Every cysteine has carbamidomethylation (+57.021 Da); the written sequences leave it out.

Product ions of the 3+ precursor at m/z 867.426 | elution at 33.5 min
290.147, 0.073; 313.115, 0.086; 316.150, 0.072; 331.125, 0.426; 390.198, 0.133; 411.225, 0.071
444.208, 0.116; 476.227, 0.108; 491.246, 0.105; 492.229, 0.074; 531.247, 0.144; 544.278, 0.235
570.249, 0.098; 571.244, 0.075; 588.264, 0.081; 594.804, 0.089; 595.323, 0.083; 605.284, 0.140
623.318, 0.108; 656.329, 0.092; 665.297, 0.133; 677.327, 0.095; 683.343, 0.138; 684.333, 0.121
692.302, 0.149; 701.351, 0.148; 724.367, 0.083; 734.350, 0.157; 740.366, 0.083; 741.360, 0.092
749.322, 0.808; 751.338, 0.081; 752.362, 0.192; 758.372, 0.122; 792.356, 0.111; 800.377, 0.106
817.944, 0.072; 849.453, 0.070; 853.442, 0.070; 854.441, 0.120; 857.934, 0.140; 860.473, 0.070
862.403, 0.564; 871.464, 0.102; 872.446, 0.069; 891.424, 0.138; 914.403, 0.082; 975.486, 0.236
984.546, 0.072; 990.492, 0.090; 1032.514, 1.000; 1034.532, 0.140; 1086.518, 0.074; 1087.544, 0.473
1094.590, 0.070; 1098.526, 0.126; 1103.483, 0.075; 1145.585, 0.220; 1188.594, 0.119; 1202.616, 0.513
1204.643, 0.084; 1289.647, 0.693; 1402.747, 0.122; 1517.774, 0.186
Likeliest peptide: LAPEPTETGMAWQTPVVDWTKDQ, 0.90
PTMs: none; Elemental formula: C116H174N28O38S; Share of listed intensity explained: 17%; Bond coverage: 10 of 22; Taxon: Myxococcus xanthus; Observed mass: 2599.256 Da; Termini: one end was not made by the enzyme; Residues whose order the peaks leave open: L1-E4, P5-A11, W12-Q13, K21-Q23
What each peak is: y3 (390.198), b4 (411.225), y4 (491.246), y9++ (544.278), y10++ (594.804), y5 (677.327), y6 (792.356), y7 (891.424), y8 (990.492), y19-H2O++ (1086.518), y9 (1087.544), b11 (1098.526), y10 (1188.594)

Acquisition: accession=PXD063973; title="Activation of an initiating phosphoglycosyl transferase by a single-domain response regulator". Sample species: Myxococcus xanthus DK 1622. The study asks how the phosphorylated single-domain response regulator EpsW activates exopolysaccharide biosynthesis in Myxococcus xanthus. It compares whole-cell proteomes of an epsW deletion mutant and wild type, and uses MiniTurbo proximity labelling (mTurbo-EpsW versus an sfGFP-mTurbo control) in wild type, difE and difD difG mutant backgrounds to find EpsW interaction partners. Recorded for this sample: strain: DK1622 background; material: cells. enzyme=trypsin. Fragmentation: HCD; instrument: Orbitrap Exploris 480.